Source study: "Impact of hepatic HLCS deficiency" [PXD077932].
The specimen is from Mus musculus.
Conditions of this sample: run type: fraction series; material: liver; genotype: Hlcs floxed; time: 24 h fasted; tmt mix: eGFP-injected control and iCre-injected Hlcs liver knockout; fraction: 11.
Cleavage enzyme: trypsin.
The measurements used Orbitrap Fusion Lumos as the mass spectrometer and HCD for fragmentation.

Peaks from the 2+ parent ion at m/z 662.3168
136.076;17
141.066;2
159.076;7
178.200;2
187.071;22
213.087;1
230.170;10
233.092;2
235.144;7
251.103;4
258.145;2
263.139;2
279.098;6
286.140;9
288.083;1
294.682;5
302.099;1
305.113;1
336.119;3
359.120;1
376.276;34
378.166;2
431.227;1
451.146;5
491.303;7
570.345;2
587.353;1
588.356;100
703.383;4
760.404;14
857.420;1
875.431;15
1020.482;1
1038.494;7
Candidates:
- GEVYDGDPDK[+229.1629] (almost certain, 99%)
Modified residues: a TMT 6/10/11-plex tag on K10; Chemical formula: C54[13C]4H87N12[15N]O22; Precursor error: -0.2 ppm; Share of listed intensity explained: 94%; Backbone bonds with an ion: 8 of 9; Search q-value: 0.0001; Organism: Mus musculus; Neutral mass: 1322.619 Da
Fragment annotation: [(588.36, "y3"), (376.28, "y1"), (187.07, "b2"), (136.08, "immonium Y"), (875.43, "y6"), (760.40, "y5"), (230.17, "cleaved tag"), (286.14, "b3"), (1038.49, "y7"), (235.14, "int. VY-CO"), (159.08, "a2"), (491.30, "y2"), (279.10, "int. YD"), (451.15, "int. YDGD"), (703.38, "y4"), (251.10, "int. YD-CO"), (336.12, "int. YDG"), (378.17, "int. VYD"), (258.15, "a3"), (263.14, "int. VY"), (570.35, "y3-H2O"), (288.08, "int. DGD"), (857.42, "y6-H2O"), (213.09, "int. DP"), (1020.48, "y7-H2O")]